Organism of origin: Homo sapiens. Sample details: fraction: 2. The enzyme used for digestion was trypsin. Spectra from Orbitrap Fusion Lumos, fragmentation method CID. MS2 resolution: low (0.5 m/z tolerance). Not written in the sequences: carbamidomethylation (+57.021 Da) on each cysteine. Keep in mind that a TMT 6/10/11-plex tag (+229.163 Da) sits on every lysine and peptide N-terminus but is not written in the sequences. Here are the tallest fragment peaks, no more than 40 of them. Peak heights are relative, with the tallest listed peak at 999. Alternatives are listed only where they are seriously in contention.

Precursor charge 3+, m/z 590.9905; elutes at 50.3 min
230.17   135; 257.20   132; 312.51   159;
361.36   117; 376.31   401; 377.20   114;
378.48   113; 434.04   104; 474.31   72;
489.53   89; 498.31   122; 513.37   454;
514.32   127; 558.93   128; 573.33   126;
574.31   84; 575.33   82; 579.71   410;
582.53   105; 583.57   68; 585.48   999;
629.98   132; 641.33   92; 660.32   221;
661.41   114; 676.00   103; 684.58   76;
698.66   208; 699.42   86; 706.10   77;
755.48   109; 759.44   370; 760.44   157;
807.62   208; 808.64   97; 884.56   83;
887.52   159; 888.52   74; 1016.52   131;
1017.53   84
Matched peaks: 376.31 is y1 | 513.37 is y2 | 257.20 is y2++ | 641.33 is y3 | 755.48 is y4 | 378.48 is y4++ | 884.56 is y5 | 706.10 is y10++ | 361.36 is b1 | 474.31 is b2 | 660.32 is b4 | 759.44 is b5 | 887.52 is b6 | 1016.52 is b7 | 629.98 is b9++ | 698.66 is b10++ | 377.20 is y1 13C | 514.32 is y2 13C | 661.41 is b4 13C | 760.44 is b5 13C | 888.52 is b6 13C | 1017.53 is b7 13C
Putative peptide: MLDAVQENQHK [99%]
Modified residues: only the fixed ones; Elemental formula: C70[13C]8H129N19[15N]2O23S; Matched intensity: 53%; Backbone bonds with an ion: 9 of 10; Protein match: Caveolae-associated protein 2 (CAVIN2, O95810); Residues: 68-78; Taxon: Homo sapiens; Neutral mass: 1769.950 Da